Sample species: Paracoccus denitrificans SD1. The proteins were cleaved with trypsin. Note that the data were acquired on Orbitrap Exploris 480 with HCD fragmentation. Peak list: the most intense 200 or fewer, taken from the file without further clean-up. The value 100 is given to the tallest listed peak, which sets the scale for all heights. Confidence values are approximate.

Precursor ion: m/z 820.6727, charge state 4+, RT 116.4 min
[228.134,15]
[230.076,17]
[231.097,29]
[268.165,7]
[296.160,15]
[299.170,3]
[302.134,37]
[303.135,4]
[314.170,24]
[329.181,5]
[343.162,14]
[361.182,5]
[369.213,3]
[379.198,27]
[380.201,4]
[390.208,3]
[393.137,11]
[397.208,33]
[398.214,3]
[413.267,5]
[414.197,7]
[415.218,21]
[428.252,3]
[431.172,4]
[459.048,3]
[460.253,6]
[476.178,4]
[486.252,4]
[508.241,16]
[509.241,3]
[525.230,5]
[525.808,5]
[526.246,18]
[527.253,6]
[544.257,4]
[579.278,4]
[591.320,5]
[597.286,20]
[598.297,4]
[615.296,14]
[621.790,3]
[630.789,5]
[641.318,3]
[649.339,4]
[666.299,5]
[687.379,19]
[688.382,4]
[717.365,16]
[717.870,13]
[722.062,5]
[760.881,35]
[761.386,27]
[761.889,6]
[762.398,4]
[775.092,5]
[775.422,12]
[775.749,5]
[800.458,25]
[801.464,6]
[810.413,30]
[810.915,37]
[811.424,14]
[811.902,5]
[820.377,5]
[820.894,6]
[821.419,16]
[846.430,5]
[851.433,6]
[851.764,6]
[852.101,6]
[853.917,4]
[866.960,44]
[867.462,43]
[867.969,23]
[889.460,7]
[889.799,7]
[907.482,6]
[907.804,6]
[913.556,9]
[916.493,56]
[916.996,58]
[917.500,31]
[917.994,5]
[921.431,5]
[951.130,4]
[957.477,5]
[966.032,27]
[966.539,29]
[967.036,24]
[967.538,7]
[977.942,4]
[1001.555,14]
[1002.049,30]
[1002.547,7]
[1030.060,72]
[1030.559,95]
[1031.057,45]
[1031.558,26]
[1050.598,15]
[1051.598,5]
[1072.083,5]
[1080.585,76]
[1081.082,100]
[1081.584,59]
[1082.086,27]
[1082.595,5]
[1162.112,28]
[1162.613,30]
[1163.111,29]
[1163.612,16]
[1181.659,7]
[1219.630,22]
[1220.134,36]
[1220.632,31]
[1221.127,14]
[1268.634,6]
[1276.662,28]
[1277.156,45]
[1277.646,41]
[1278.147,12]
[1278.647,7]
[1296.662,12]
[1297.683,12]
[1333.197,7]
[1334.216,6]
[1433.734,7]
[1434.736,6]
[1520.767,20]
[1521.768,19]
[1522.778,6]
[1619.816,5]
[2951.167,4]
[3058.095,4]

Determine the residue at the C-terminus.
Arginine, symbol R.

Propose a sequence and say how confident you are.
EALTEALNDYTGAVVLVSHDMHLLNLVADR (very strong)

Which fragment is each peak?
228.134 int. LN, 230.076 int. ND, 231.097 int. TE, 296.160 b3-H2O, 299.170 int. ALN, 302.134 int. TEA, 303.135 int. TEA M+1, 314.170 b3, 329.181 int. TGAV, 343.162 int. LND, 361.182 y3, 393.137 int. NDY, 397.208 b4-H2O, 398.214 b4-H2O M+1, 414.197 int. ALND, 415.218 b4, 460.253 y4, 525.808 y9(2+), 526.246 b5-H2O, 527.253 b5-H2O M+1, 544.257 b5, 591.320 y10(2+), 597.286 b6-H2O, 615.296 b6, 687.379 y6, 688.382 y6 M+1, 717.365 y12(2+), 717.870 y12(2+) M+1, 760.881 y13(2+), 761.386 y13(2+) M+1, 761.889 y13(2+) M+2, 762.398 y13(2+) M+3, 775.092 y21(3+), 775.422 y21(3+) M+1, 800.458 y7, 801.464 y7 M+1, 810.413 y14(2+), 810.915 y14(2+) M+1, 811.424 y14(2+) M+2, 851.433 y23(3+), 851.764 y23(3+) M+1, 852.101 y23(3+) M+2, 866.960 y15(2+), 867.462 y15(2+) M+1, 867.969 y15(2+) M+2, 907.482 y16-H2O(2+), 913.556 y8, 916.493 y16(2+), 916.996 y16(2+) M+1, 917.500 y16(2+) M+2, 917.994 y16(2+) M+3, 966.032 y17(2+), 966.539 y17(2+) M+1, 967.036 y17(2+) M+2, 967.538 y17(2+) M+3, 1001.555 y18(2+), 1002.049 y18(2+) M+1, 1002.547 y18(2+) M+2, 1030.060 y19(2+), 1030.559 y19(2+) M+1, 1031.057 y19(2+) M+2, 1031.558 y19(2+) M+3, 1050.598 y9, 1051.598 y9 M+1, 1072.083 y20-NH3(2+), 1080.585 y20(2+), 1081.082 y20(2+) M+1, 1081.584 y20(2+) M+2, 1082.086 y20(2+) M+3, 1162.112 y21(2+), 1162.613 y21(2+) M+1, 1163.111 y21(2+) M+2, 1163.612 y21(2+) M+3, 1181.659 y10, 1219.630 y22(2+), 1220.134 y22(2+) M+1, 1220.632 y22(2+) M+2, 1221.127 y22(2+) M+3, 1276.662 y23(2+), 1277.156 y23(2+) M+1, 1296.662 y11, 1333.197 y24(2+), 1433.734 y12, 1434.736 y12 M+1, 1520.767 y13, 1521.768 y13 M+1, 1522.778 y13 M+2, 1619.816 y14

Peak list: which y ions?
y3, y4, y6, y7, y8, y9, y10, y11, y12, y13, y14, y15, y16, y17, y18, y19, y20, y21, y22, y23 and y24.

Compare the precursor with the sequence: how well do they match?
Calculation gives m/z 820.6724, hence an error of +0.4 ppm.

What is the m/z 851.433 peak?
The annotation at m/z 851.433 is y23(3+), which stands for the last 23 residues (NDYTGAVVLVSHDMHLLNLVADR), charge 3+.